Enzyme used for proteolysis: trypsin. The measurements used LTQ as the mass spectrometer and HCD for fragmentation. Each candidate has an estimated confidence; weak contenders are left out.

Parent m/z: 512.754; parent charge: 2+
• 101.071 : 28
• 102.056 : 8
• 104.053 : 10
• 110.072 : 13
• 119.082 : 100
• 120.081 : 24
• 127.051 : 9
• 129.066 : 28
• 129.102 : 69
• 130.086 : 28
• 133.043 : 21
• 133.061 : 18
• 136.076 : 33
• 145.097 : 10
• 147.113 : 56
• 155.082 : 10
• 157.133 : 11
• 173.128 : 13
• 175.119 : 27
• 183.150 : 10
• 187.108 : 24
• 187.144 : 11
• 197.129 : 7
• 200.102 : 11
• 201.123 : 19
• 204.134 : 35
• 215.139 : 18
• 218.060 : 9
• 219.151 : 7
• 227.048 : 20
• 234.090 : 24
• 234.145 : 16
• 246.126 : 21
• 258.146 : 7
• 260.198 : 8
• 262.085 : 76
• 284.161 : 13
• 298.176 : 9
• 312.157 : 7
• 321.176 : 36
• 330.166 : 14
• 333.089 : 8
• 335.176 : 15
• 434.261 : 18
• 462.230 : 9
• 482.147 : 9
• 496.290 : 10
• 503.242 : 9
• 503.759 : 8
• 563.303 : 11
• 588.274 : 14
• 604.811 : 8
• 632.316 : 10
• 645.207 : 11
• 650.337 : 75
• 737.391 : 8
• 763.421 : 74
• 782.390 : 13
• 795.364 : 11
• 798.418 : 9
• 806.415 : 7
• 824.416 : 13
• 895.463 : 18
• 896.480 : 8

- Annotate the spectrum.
  147.11 is y1 +K, 234.15 is y2 +S, 321.18 is y3 +S, 434.26 is y4 +I, 563.30 is y5 +E, 650.34 is y6 +S, 763.42 is y7 +I, 462.23 is y8^2 +C(cam), 262.09 is b2 +TC(cam), 129.10 is y1-H2O, 130.09 is y1-NH3, 234.09 is a2, 312.16 is int. ISE-H2O, 330.17 is int. ISE, 102.06 is imm(E), 133.04 is imm(C(cam))

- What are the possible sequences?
  TC(cam)ISEISSK, 99%

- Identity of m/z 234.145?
  m/z: 234.145 | Ion: y2 | Description: the last 2 residues (SK), charge 1+

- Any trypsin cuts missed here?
  No, none.